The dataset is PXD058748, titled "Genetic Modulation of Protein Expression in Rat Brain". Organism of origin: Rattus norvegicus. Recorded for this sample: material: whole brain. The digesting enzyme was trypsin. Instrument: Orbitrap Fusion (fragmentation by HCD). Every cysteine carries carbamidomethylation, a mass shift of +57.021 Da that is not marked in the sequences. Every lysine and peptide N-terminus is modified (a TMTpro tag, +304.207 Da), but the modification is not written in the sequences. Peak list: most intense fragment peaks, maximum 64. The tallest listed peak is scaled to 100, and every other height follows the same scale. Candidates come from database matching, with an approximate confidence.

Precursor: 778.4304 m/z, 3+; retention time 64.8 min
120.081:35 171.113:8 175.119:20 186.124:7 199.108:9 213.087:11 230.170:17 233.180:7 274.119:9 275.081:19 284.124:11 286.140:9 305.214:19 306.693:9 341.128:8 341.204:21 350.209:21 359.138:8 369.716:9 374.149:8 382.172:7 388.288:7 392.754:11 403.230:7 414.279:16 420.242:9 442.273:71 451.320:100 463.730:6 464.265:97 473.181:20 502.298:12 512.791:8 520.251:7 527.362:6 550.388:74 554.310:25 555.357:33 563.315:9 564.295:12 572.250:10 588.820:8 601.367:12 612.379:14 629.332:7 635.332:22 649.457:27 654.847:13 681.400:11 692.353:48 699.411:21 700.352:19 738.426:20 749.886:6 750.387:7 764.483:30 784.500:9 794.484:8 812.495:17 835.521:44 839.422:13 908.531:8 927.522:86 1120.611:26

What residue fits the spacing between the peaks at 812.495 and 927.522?
A gap of 115.027 fits aspartate (D), residue mass 115.027.

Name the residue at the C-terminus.
K, lysine.

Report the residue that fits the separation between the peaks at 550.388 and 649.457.
It works out to 99.069, which fits valine (V) (residue mass 99.068).

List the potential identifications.
HIGSIDPTCNVADVVK - 99%

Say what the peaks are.
mz,ion
171.113,internal-IG
199.108,internal-PT
213.087,internal-DP
275.081,internal-CN
286.140,internal-VAD
305.214,whole tag
306.693,b3²⁺
341.128,internal-PTC-H2O
341.204,b4-H2O²⁺
350.209,b4²⁺
359.138,internal-PTC
374.149,internal-CNV
414.279,a1
442.273,b1
451.320,y1
464.265,b6²⁺
473.181,internal-PTCN
512.791,b7²⁺
527.362,a2
550.388,y2
554.310,b8-H2O²⁺
555.357,b2
563.315,b8²⁺
572.250,internal-PTCNV
612.379,b3
649.457,y3
681.400,b4-H2O
699.411,b4
700.352,b10²⁺
749.886,b11²⁺
750.387,b11²⁺+i
764.483,y4
784.500,a5
794.484,b5-H2O
812.495,b5
835.521,y5
927.522,b6
Probable second peptide in the scan: DSGAGFSASEPDAVHVVLDR/3 at m/z 778.39, with y1 175.119, y3 403.230, y4 502.298, b3 564.295, y5 601.367, b4 635.332, b5 692.353, y6 738.426, b6 839.422, y8 908.531, y10 1120.611